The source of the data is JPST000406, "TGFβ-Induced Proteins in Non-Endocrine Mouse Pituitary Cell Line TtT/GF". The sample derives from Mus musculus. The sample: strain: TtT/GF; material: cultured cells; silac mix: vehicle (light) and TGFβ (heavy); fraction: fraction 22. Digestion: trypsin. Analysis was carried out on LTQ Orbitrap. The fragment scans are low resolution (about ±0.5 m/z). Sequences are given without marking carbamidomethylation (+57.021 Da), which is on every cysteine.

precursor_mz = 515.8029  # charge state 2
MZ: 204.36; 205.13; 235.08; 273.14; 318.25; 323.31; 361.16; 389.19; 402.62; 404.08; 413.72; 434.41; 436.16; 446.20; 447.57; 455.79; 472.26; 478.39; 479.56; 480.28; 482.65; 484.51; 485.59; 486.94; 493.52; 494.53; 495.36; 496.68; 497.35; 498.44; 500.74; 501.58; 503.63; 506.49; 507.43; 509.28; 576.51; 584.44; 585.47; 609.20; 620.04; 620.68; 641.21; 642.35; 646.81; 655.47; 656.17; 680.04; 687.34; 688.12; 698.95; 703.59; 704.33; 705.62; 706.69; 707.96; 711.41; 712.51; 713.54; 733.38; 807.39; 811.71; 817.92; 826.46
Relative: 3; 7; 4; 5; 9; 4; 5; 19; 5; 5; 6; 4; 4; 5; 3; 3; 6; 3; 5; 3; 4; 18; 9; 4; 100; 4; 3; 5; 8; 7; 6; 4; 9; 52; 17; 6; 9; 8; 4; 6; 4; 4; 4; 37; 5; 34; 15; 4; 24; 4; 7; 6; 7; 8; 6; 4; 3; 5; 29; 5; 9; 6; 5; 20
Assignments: 323.31 [y3 +VAK(+6.02)], 642.35 [y6 +GYV], 713.54 [y7 +A], 826.46 [y8 +L], 205.13 [b2 +GF], 318.25 [b3 +L], 389.19 [b4 +A], 446.20 [b5 +G], 609.20 [b6 +Y], 807.39 [b8 +VV], 361.16 [a4], 506.49 [precursor-H2O²⁺]
Match: GFLAGYVVAK(+6.02)
ID confidence: high, 99%
Mods: a heavy SILAC label on K10
Molecular formula: C44[13C]6H77N11O12
Calculated monoisotopic mass: 1029.5954 Da
Explained intensity: 31%
Bonds covered: 7 of 9
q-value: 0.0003
Source protein: Predicted gene, 58354 (Gm58354, A0AAQ4VMW9)
Species: Mus musculus
Order taken from the database: G1-F2, A9-K10